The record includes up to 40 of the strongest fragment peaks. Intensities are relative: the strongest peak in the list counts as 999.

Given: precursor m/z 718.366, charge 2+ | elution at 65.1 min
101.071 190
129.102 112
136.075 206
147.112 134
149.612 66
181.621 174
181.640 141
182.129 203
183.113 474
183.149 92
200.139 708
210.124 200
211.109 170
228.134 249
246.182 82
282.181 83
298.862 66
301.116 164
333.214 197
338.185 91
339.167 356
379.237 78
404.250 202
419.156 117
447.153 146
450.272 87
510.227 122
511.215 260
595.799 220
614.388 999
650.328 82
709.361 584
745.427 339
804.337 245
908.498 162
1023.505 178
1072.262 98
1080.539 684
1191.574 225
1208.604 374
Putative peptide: QVQGDYMPIASVK, 0.99
Mods: none
Calculated mass: 1434.7177 Da
Measured neutral mass: 1434.717 Da
Termini: one end was not made by the enzyme
Stretches of unproven order: Q1-V2, G4-D5, P8-I9
Assigned peaks:
y_6	614.388
a_2	200.139
y_10	1080.539
parent-18^2	709.361
y_11	1208.604
b_3-17	339.167
y_7	745.427
b_5-17	511.215
b_2	228.134
b_7-18	804.337
y_11-17	1191.574
y_11-18^2	595.799
imm. Y	136.075
y_4	404.250
b_2-18	210.124
y_3	333.214
a_1	101.071
b_2-17	211.109
int(QGD)	301.116
y_8	908.498
y_1	147.112
b_5-18	510.227
y_1-18	129.102
b_3-18	338.185
int(PIA)	282.181
y_2	246.182

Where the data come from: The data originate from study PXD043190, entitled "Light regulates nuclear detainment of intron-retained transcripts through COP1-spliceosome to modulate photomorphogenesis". Sample origin: Arabidopsis thaliana. The sample: genotype: DCS1 overexpression (YFP tag); treatment: immunoprecipitation bait DCS1 (YFP tag). The protease here was trypsin. MS2 spectra: HCD, acquired on Orbitrap Fusion.